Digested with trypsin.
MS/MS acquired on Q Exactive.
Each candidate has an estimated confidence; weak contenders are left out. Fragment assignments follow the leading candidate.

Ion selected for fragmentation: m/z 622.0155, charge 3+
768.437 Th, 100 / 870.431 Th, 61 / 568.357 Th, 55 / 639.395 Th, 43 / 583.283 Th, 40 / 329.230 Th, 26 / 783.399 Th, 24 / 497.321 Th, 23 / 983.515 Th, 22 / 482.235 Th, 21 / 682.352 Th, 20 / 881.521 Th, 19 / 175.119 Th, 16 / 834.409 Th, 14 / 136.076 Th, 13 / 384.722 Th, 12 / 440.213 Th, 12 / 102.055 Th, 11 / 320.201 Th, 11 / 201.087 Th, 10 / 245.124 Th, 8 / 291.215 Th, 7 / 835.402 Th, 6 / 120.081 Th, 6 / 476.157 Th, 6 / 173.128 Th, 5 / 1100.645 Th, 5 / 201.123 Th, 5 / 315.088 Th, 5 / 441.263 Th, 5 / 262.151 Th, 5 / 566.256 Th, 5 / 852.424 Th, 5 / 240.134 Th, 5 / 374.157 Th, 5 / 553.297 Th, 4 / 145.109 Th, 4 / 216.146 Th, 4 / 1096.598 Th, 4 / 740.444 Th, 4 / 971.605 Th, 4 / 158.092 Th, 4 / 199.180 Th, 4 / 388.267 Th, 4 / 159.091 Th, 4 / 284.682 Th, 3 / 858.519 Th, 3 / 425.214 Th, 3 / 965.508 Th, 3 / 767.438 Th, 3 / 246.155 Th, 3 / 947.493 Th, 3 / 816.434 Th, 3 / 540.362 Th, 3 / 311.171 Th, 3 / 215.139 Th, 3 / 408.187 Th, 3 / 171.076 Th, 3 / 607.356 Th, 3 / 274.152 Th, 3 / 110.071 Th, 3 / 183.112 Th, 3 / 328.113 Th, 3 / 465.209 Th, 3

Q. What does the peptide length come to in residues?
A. Length: 17 residues.

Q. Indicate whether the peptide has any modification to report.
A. Yes, list an iTRAQ 4-plex tag on the N-terminus.

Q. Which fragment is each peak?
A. 175.119 y1 | 262.151 y2 | 425.214 y3 | 482.235 y4 | 583.283 y5 | 682.352 y6 | 783.399 y7 | 870.431 y8 | 983.515 y9 | 1096.598 y10 | 216.146 b1 | 329.230 b2 | 497.321 b4 | 568.357 b5 | 639.395 b6 | 768.437 b7 | 881.521 b8 | 158.092 y1-NH3 | 245.124 y2-NH3 | 408.187 y3-NH3 | 465.209 y4-NH3 | 566.256 y5-NH3 | 852.424 y8-H2O | 965.508 y9-H2O | 816.434 y16-NH3(2+) | 540.362 a5 | 740.444 a7 | 173.128 LS-CO internal | 183.112 LS-H2O internal | 201.087 AE internal | 201.123 LS internal | 240.134 PAA internal | 311.171 PAAA internal | 440.213 PAAAE internal | 553.297 PAAAEL internal | 102.055 imm E | 136.076 imm Y | 145.109 intact tag

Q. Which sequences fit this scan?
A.
1. [iTRAQ4plex]-ALPAAAELLSTVTGYSR 0.99

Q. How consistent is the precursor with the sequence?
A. Error in ppm: +1.2 (calculated m/z 622.0147).

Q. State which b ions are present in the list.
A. b1, b2, b4, b5, b6, b7 and b8.

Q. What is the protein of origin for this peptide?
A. Protein MENT (Ment, Q569E4), residues 84 to 100 (shared; other genes: 1).

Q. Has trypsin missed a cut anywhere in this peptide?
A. No, none.